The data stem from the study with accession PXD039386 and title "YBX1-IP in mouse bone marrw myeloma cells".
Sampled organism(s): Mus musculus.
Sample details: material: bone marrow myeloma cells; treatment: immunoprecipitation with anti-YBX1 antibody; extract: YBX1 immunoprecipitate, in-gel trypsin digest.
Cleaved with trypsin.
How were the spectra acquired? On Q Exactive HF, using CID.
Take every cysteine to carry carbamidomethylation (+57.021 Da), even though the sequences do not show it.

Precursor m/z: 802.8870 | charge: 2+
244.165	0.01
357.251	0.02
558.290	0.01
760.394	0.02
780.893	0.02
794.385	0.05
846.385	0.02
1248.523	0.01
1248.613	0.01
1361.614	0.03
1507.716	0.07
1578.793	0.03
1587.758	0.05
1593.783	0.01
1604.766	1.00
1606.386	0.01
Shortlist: {"PPYSLCQTGEDLPK": "90%"}
Elemental formula: C70H109N17O24S | Calculated monoisotopic mass: 1603.7552 Da | Precursor error: +2.6 ppm | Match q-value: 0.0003 | Protein match: OTU domain-containing protein 4 (Otud4, B2RRE7) | Species: Mus musculus | Specificity: one end was not made by the enzyme | Order taken from the database: P2-L5, C6-Q7, T8-D11, P13-K14
Fragment matches: 244.165 [y2], 357.251 [y3], 558.290 [b5], 794.385 [precursor-NH3^2+], 846.385 [b7], 1248.523 [b11], 1361.614 [b12], 1507.716 [y13], 1604.766 [precursor]